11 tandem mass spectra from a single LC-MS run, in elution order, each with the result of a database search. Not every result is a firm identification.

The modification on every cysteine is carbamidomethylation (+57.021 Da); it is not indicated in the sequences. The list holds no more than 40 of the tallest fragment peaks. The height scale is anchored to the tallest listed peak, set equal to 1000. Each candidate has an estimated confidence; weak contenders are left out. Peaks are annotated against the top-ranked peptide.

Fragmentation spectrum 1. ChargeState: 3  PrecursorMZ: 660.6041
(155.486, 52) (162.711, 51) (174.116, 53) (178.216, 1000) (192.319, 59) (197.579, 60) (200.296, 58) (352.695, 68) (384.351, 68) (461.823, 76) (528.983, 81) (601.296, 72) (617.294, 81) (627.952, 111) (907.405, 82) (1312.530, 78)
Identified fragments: nothing assigned
Candidate peptides: none found

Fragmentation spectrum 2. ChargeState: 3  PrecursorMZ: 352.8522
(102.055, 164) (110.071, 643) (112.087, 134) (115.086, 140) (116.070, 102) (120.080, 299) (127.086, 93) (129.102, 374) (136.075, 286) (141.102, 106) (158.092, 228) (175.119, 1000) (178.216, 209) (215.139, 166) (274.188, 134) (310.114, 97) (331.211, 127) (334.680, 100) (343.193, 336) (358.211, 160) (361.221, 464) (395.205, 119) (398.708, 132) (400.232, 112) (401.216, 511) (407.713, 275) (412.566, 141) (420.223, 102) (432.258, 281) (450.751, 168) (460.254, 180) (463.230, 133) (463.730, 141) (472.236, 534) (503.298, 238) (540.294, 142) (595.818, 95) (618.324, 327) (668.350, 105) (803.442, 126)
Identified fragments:
102.055 → immonium E
112.087 → immonium R-NH3
158.092 → y1-NH3
175.119 → y1
215.139 → a2
334.680 → y5-NH3++
343.193 → y5++
398.708 → y6-H2O++
401.216 → y3
407.713 → y6++
463.230 → y7-H2O++
463.730 → y7-H2O++ isotope
472.236 → y7++
540.294 → y4-NH3
668.350 → y5-NH3
Candidate peptides:
1. LEEQRPER (95%)
Mods: none
Molecular formula: C43H73N15O16
Residues the ladder does not order: Q4-R5, P6-E7

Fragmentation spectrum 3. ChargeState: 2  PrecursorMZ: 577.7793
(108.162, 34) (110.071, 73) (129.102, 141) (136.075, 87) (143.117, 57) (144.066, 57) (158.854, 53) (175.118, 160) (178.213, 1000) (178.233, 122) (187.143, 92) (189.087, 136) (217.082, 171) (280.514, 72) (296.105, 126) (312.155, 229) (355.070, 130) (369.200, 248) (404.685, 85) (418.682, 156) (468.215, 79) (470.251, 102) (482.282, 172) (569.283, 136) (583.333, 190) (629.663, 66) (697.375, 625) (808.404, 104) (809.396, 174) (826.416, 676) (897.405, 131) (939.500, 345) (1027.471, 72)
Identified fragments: nothing assigned
Candidate peptides: unknown
Several fragments fit a peptide of similar m/z: DTLENTIGHR, 2+, precursor 578.29. Ions: y1 175.118, b2 217.082, y3 369.200, y4 482.282, y5 583.333, y6 697.375, y7 826.416, y8 939.500

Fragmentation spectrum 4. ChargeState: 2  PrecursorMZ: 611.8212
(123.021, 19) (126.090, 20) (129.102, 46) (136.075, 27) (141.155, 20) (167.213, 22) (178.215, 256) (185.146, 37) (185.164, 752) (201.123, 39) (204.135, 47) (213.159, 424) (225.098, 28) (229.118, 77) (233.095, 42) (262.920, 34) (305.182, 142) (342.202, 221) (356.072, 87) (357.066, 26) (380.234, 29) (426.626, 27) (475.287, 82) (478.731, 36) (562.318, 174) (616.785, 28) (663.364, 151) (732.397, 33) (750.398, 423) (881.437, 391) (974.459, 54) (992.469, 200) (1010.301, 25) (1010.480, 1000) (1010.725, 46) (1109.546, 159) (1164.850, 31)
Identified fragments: nothing assigned
Candidate peptides: none found

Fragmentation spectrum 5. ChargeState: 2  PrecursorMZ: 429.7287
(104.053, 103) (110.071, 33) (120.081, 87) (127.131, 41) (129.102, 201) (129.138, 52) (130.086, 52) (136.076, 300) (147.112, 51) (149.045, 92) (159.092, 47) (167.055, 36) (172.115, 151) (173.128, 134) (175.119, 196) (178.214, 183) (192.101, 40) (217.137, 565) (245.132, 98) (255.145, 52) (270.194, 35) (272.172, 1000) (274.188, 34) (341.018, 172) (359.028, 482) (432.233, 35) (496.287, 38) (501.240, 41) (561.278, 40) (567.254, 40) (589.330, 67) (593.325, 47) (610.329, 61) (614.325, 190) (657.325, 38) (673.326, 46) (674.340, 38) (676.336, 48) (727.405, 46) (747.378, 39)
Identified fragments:
104.053 → immonium M
175.119 → y1
217.137 → a2
245.132 → b2
255.145 → y2-NH3
272.172 → y2
501.240 → y4
614.325 → y5
727.405 → y6
Candidate peptides:
1. MIINDPR (85%)
Mods: none
Molecular formula: C36H63N11O11S
Residues the ladder does not order: N4-D5

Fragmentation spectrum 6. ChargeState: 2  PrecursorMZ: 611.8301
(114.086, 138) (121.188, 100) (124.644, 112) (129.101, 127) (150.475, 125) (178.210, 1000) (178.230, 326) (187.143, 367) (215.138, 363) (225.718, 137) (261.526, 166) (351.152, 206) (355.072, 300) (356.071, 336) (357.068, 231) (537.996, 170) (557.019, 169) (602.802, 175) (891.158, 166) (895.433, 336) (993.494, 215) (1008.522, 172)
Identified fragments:
129.101 → y1-H2O
187.143 → a2
215.138 → b2
895.433 → y9
1008.522 → y10
Candidate peptides:
1. TLISASSDTTVK (60%)

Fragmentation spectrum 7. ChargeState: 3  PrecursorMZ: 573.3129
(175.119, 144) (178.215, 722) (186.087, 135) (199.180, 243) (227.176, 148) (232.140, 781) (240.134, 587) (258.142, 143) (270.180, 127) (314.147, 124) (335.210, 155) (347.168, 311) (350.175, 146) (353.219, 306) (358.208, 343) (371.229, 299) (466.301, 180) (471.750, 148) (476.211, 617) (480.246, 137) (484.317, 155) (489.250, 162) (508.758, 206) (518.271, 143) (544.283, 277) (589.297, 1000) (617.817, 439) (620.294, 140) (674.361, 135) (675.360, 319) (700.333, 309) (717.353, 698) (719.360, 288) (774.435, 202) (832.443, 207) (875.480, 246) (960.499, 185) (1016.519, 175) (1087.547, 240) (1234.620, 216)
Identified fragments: nothing assigned
Candidate peptides: not identified

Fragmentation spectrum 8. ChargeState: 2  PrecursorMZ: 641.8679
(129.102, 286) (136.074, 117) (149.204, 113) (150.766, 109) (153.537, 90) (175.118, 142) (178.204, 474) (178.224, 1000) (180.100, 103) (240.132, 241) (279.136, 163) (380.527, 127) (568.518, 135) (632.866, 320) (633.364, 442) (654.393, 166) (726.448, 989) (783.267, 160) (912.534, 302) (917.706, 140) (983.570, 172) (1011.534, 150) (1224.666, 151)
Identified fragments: nothing assigned
Candidate peptides: no peptide assigned

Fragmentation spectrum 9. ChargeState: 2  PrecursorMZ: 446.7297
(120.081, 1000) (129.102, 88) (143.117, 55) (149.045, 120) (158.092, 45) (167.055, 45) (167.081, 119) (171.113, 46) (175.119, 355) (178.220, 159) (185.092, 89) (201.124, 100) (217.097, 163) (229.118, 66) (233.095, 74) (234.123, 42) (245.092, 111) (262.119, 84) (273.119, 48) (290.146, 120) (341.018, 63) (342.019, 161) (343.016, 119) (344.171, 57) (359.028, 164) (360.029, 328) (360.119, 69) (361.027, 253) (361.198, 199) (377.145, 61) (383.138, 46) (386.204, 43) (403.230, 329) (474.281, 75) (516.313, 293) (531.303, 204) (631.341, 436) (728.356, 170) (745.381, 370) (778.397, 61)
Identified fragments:
120.081 → immonium F
158.092 → y1-NH3
175.119 → y1
201.124 → int(DL-CO)
229.118 → int(DL)
234.123 → a2
245.092 → b2-NH3
262.119 → b2
360.119 → b3-NH3
377.145 → b3
386.204 → y3-NH3
403.230 → y3
516.313 → y4
631.341 → y5
Candidate peptides:
1. NFDLEVR (60%)

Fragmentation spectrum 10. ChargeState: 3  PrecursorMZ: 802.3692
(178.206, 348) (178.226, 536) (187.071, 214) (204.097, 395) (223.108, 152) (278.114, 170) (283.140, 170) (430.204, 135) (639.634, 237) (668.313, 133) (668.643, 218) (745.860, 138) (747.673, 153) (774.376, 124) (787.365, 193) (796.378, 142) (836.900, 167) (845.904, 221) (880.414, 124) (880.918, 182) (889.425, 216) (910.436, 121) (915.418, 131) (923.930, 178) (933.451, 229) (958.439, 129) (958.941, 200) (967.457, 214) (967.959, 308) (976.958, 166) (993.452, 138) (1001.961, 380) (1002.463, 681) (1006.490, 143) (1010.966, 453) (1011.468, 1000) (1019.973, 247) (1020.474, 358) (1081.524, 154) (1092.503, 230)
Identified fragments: nothing assigned
Candidate peptides: no peptide assigned

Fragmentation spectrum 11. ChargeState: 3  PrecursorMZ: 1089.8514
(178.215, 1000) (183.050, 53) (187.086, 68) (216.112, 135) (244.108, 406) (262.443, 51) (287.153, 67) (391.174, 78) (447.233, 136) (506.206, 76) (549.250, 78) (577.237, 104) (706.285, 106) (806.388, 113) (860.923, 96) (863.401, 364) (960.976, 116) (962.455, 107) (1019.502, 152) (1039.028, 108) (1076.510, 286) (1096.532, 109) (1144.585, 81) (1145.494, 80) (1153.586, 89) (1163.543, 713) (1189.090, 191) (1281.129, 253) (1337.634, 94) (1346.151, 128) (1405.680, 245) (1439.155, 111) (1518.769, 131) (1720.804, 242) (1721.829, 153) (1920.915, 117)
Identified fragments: nothing assigned
Candidate peptides: unassigned

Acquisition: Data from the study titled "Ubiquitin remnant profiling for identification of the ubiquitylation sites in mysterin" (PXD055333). Material from Homo sapiens was analysed. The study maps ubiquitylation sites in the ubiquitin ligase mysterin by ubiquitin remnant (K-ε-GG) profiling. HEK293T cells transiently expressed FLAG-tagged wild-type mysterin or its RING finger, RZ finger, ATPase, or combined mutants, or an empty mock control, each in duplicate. The digesting enzyme was trypsin. Fragmentation by HCD; spectra measured on Orbitrap Fusion Lumos.